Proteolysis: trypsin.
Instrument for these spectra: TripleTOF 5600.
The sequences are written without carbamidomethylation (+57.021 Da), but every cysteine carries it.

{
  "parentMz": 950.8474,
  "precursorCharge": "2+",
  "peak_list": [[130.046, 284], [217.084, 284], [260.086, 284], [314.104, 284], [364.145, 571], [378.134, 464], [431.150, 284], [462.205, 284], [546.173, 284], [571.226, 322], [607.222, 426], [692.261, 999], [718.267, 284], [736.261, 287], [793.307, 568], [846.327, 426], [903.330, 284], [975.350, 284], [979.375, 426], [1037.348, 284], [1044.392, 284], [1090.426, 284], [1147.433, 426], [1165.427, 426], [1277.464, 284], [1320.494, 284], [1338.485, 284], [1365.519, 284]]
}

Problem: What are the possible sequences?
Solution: DDFANETADDAEAGDSEE
Reliability: 99%
Other candidates: n/a

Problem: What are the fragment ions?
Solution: 607.222 = y6; 736.261 = y7 +E; 1037.348 = y10 +DDA; 1338.485 = y13 +ETA; 378.134 = b3 +DDF; 692.261 = b6 +ANE; 793.307 = b7 +T; 979.375 = b9 +AD; 1165.427 = b11 +DA; 1365.519 = b13 +EA; 718.267 = y7-H2O; 1320.494 = y13-H2O; 431.150 = b4-H2O; 546.173 = b5-NH3; 846.327 = b8-H2O; 1147.433 = b11-H2O; 1277.464 = b12-NH3; 217.084 = int SE